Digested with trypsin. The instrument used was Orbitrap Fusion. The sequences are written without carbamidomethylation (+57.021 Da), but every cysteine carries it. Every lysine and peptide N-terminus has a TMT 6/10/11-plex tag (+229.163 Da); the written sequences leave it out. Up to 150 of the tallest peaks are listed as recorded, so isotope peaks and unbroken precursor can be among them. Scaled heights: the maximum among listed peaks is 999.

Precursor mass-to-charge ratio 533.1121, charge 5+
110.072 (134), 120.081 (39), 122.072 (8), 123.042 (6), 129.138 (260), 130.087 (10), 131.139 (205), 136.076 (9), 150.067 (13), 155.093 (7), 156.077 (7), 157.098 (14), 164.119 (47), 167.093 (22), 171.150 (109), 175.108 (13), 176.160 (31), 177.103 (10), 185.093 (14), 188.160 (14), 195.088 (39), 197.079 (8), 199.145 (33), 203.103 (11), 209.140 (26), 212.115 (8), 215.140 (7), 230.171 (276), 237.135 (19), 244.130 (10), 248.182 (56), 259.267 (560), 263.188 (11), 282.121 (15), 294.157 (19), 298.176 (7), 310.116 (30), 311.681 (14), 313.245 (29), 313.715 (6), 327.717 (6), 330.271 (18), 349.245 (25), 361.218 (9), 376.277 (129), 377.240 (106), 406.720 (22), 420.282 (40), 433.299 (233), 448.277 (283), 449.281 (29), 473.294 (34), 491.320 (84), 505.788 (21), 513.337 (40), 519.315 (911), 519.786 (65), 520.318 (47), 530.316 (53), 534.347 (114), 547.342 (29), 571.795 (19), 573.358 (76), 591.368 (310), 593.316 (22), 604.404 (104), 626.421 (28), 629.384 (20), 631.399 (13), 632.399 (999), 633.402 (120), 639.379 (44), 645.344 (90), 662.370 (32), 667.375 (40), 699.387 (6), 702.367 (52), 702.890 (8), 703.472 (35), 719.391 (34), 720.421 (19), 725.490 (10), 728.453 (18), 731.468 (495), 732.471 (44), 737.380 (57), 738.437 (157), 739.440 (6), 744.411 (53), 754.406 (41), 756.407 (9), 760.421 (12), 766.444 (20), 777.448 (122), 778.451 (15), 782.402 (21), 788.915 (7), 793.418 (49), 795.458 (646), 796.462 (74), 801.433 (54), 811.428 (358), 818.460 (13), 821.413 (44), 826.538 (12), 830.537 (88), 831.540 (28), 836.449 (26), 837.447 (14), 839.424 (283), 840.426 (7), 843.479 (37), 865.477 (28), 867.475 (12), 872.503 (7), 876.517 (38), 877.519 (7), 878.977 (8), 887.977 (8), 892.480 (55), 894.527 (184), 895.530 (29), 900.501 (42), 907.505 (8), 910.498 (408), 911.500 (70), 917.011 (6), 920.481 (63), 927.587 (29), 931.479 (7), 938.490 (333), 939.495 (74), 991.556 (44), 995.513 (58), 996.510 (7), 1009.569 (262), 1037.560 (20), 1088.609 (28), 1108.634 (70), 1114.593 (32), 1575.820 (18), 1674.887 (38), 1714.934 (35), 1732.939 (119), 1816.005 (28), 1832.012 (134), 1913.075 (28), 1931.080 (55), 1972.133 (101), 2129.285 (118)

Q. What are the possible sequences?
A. FAALVVVGDKN(+0.98)GHVGFGTGK
Estimated probability: 0.95

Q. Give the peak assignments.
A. imm(H) 110.072, imm(F) 120.081, reporter ion 129.138, reporter ion 131.139, int(VG) 157.098, int(GH-CO) 167.093, int(VV-CO) 171.150, int(GH) 195.088, int(VV) 199.145, int(HV-CO) 209.140, whole tag 230.171, int(HV) 237.135, int(GHV) 294.157, int(N(+0.98)GH) 310.116, a1+ 349.245, y1+ 376.277, b1+ 377.240, a2+ 420.282, y2+ 433.299, b2+ 448.277, b2+ M+1 449.281, int(DK) 473.294, a3+ 491.320, b3+ 519.315, b3+ M+1 520.318, int(GDK) 530.316, y4-H2O+ 573.358, y4+ 591.368, y10-H2O++ 593.316, a4+ 604.404, int(VGDK) 629.384, b4+ 632.399, b4+ M+1 633.402, int(GDKN(+0.98)) 645.344, int(KN(+0.98)GH) 667.375, a5+ 703.472, y5-H2O+ 720.421, b5+ 731.468, b5+ M+1 732.471, y5+ 738.437, y5+ M+1 739.440, y6-H2O+ 777.448, y6-H2O+ M+1 778.451, y6+ 795.458, y6+ M+1 796.462, b6+ 830.537, b6+ M+1 831.540, y7-H2O+ 876.517, y7-H2O+ M+1 877.519, y7+ 894.527, y7+ M+1 895.530, y14-H2O++ 907.505, y9+ 1088.609, y13-H2O+ 1714.934, y13+ 1732.939, y14+ 1832.012, y15-H2O+ 1913.075, y15+ 1931.080

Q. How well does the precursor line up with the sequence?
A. We calculate m/z 533.1124, so the error is -0.7 ppm.

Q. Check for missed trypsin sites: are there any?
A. Yes, 1: after K10.

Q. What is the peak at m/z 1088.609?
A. The signal at m/z 1088.609 is annotated y9+: the last 9 residues (GHVGFGTGK), charge 1+.